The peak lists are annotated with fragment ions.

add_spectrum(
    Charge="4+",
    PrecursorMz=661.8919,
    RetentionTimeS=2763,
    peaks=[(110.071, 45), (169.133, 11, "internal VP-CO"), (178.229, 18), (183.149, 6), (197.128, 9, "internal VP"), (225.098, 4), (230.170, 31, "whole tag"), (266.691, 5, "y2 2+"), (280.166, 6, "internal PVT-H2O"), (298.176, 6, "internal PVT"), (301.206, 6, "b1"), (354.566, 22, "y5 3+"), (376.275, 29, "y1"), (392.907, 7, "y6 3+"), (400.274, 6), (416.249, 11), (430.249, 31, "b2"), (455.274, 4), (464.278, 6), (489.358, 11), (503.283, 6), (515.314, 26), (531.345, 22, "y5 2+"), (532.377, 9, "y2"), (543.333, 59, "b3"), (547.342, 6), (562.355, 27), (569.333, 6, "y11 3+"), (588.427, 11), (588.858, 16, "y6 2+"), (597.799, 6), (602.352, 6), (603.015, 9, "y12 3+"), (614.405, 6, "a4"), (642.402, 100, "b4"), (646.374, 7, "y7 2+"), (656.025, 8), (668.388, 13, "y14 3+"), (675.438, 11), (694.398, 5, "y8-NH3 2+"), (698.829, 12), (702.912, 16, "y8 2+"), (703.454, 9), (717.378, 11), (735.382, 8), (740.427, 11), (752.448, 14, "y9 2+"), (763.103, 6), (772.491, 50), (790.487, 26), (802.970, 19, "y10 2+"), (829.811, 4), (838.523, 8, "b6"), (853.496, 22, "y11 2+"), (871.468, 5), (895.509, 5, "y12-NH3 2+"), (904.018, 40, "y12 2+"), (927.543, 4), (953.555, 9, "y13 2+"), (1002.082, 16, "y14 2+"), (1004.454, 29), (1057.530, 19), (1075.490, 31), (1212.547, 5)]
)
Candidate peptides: {"[TMT6plex]-AEIVPVTTTVLDDK[TMT6plex]GDRK[TMT6plex]": "99%"}
Modified residues: a TMT 6/10/11-plex tag on the N-terminus, a TMT 6/10/11-plex tag on K14 and a TMT 6/10/11-plex tag on K18 | Matched intensity: 56% | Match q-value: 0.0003
Looks chimeric with: [TMT6plex]-WVPQMADHSDVLK[TMT6plex] (3+), giving y2 489.358, b2 515.314, y3 588.427, y4 703.454, b4 740.427, y5 790.487, b5 871.468, y6 927.543, b7 1057.530

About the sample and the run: The material is from Rattus norvegicus. The protein sample was treated with trypsin for digestion. Instrument = Q Exactive; fragmentation = HCD.